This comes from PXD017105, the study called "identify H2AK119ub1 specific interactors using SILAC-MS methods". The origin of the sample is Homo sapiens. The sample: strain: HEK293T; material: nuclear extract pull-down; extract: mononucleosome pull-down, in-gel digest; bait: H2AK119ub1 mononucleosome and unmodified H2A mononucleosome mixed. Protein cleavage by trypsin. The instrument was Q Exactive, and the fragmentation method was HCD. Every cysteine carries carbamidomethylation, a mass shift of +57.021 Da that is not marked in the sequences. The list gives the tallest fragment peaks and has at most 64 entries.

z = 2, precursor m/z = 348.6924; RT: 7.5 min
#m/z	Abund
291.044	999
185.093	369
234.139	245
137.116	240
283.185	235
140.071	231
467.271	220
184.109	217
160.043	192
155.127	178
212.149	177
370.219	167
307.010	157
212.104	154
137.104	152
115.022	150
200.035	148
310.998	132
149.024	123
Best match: QTPSAGK(+8.01) [confident, 99%]
PTMs: a heavy SILAC label on K7
Formula: C22[13C]6H49N7[15N]2O11
Calculated monoisotopic mass: 695.3694 Da
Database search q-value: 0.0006
From protein: Proliferation marker protein Ki-67 (MKI67, P46013)
Position in protein: 1774-1780
Species: Homo sapiens
Neutral mass: 695.370 Da
Residues the ladder does not order: Q1-T2
Peaks accounted for: y1+ = 155.127 | y2+ = 212.149 | y3+ = 283.185 | y4+ = 370.219 | y5+ = 467.271 | y5++ = 234.139 | y1-H2O+ = 137.116 | b2-H2O+ = 212.104